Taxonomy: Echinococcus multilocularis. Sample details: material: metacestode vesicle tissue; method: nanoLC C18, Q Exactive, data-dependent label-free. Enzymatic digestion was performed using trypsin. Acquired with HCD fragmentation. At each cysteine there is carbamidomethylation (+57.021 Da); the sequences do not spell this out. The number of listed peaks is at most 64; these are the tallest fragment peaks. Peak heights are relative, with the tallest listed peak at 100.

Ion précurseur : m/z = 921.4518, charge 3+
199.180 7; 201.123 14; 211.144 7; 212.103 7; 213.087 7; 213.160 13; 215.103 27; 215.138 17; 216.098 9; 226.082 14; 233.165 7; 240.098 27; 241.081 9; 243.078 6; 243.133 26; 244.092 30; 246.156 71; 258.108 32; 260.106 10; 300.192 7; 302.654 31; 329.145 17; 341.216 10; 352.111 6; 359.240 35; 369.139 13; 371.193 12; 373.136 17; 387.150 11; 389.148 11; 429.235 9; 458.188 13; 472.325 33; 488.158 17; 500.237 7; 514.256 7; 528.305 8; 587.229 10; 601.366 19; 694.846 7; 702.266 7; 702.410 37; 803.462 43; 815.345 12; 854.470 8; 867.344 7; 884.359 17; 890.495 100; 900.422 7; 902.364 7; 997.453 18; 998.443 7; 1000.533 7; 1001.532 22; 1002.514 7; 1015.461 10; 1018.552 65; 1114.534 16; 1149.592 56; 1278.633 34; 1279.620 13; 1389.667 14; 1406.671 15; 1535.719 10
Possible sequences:
1) DVNEEDLSLVLEQEMQSTTELIAR (secure, 99%)
Modifications: none; Calculated monoisotopic mass: 2761.3328 Da; Cleavages seen: 20 of 23; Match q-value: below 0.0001; Protein match: Huntingtin interacting protein 1 (EmuJ_000728100, A0A068Y8Z2); Position in protein: 662-685; Species: Echinococcus multilocularis; Measured neutral mass: 2761.334 Da; Residues the ladder does not order: D1-V2, E12-Q13, A23-R24
Assigned peaks:
- y2 +AR, 246.156
- y3 +I, 359.240
- y4 +L, 472.325
- y5 +E, 601.366
- y6 +T, 702.410
- y7 +T, 803.462
- y8 +S, 890.495
- y9 +Q, 1018.552
- y10 +M, 1149.592
- y11 +E, 1278.633
- y13 +EQ, 1535.719
- b2 +DV, 215.103
- b3 +N, 329.145
- b4 +E, 458.188
- b5 +E, 587.229
- b6 +D, 702.266
- b7 +L, 815.345
- b8 +S, 902.364
- b9 +L, 1015.461
- b10 +V, 1114.534
- y9-H2O, 1000.533
- y9-NH3, 1001.532
- y12-NH3, 1389.667
- y12-H2O(2+), 694.846
- b8-H2O, 884.359
- b9-H2O, 997.453
- b9-NH3, 998.443
- internal-LS, 201.123
- internal-LV, 213.160
- internal-LE-CO, 215.138
- internal-QS, 216.098
- internal-NE-H2O, 226.082
- internal-EQ-H2O, 240.098
- internal-LE, 243.133
- internal-NE, 244.092
- internal-EQ, 258.108
- internal-MQ, 260.106
- internal-SLV, 300.192
- internal-EQE-H2O, 369.139
- internal-LEQ, 371.193
- internal-NEE, 373.136
- internal-EQE, 387.150
- internal-QEM, 389.148
- internal-DLSL, 429.235
- internal-NEED, 488.158
- internal-LEQE, 500.237